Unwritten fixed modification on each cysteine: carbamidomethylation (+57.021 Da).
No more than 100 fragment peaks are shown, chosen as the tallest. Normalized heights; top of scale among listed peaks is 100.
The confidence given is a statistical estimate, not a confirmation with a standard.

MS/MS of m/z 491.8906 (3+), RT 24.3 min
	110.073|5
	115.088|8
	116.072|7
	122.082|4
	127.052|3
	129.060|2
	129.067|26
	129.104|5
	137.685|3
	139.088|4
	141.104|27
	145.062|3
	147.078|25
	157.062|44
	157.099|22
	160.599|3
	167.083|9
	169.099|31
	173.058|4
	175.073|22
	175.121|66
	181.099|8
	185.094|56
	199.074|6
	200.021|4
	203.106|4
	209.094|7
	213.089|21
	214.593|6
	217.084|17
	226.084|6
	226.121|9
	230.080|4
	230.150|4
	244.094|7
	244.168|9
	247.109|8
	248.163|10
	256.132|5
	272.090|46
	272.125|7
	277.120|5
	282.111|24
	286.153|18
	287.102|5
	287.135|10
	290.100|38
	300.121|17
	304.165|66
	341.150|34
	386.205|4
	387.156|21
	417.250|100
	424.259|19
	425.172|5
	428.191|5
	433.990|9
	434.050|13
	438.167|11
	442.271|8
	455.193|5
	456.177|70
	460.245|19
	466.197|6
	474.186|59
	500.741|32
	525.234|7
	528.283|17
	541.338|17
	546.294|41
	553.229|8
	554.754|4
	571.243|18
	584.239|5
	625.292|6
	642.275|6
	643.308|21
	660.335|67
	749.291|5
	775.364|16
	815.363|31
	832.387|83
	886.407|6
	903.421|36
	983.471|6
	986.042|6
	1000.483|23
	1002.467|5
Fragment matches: 175.12 is y1 +R, 304.17 is y2 +E, 417.25 is y3 +I, 546.29 is y4 +E, 660.34 is y5 +N, 775.36 is y6 +D, 832.39 is y7 +G, 903.42 is y8 +A, 1000.48 is y9 +P, 500.74 is y9++, 175.07 is b2 +SS, 290.10 is b3 +D, 387.16 is b4 +P, 474.19 is b5 +S, 571.24 is b6 +P, 642.28 is b7 +A, 286.15 is y2-H2O, 287.14 is y2-NH3, 528.28 is y4-H2O, 643.31 is y5-NH3, 815.36 is y7-NH3, 886.41 is y8-NH3, 157.06 is b2-H2O, 272.09 is b3-H2O, 456.18 is b5-H2O, 553.23 is b6-H2O, 147.08 is a2, 129.07 is int. AG, 141.10 is int. PA-CO, 145.06 is int. GD-CO, 157.10 is int. PS-CO, 167.08 is int. PS-H2O, 169.10 is int. PA, 173.06 is int. GD, 185.09 is int. PS, 213.09 is int. DP, 226.08 is int. NE-H2O, 226.12 is int. PAG, 230.08 is int. DN, 244.09 is int. NE, 256.13 is int. SPA, 282.11 is int. SDP-H2O, 287.10 is int. GDN, 300.12 is int. SDP, 341.15 is int. PAGD, 455.19 is int. PAGDN, 525.23 is int. PSPAGD, 584.24 is int. PAGDNE
Best hit: SSDPSPAGDNEIER (high)
Error: +8.2 ppm
Cleavages seen: 12 of 13
Protein: Protein phosphatase EYA2 (EYA2, O00167)
Species: Homo sapiens

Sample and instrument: Origin (species): Homo sapiens. Protease for the digest: trypsin. MS2 fragmentation method: HCD.